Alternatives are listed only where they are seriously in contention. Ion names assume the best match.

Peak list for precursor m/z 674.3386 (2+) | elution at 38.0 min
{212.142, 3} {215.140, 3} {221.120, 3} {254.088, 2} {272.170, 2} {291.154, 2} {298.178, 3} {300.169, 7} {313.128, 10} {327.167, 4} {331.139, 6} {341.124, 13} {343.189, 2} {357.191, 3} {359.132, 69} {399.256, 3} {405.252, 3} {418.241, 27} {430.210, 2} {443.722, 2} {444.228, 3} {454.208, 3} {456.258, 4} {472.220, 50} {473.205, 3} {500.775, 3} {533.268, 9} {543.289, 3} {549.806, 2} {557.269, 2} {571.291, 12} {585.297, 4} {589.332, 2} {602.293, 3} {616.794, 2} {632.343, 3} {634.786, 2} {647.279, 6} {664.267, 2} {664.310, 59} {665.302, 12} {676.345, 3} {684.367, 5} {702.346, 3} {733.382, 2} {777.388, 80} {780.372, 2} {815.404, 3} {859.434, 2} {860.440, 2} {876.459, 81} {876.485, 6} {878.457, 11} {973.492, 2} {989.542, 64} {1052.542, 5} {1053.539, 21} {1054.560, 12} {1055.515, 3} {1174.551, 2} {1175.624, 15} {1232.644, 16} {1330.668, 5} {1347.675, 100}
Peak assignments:
418.241	y3 +KDR
533.268	y4 +D
664.310	y5 +M
777.388	y6 +L
876.459	y7 +V
989.542	y8 +I
1175.624	y9 +W
1232.644	y10 +G
359.132	b3 +DGW
472.220	b4 +I
571.291	b5 +V
684.367	b6 +L
815.404	b7 +M
647.279	y5-NH3
859.434	y7-NH3
341.124	b3-H2O
454.208	b4-H2O
331.139	a3
543.289	a5
1347.675	precursor
300.169	int. WI
357.191	int. GWI
456.258	int. GWIV
First choice: DGWIVLMDKDR 99%
Formula: C59H94N16O18S
Bonds covered: 8 of 10
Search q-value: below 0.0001
Protein match: histidine kinase (CCNA_01755, A0A0H3CA83)
Location: 102-112
Organism: Caulobacter vibrioides
Measured neutral mass: 1346.663 Da

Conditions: Sample from Caulobacter vibrioides NA1000. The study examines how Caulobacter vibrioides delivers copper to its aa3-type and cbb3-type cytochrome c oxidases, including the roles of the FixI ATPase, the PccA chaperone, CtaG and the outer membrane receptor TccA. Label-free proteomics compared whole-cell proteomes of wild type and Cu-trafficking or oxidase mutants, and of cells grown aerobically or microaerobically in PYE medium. The protein sample was treated with trypsin for digestion. The instrument was timsTOF Pro.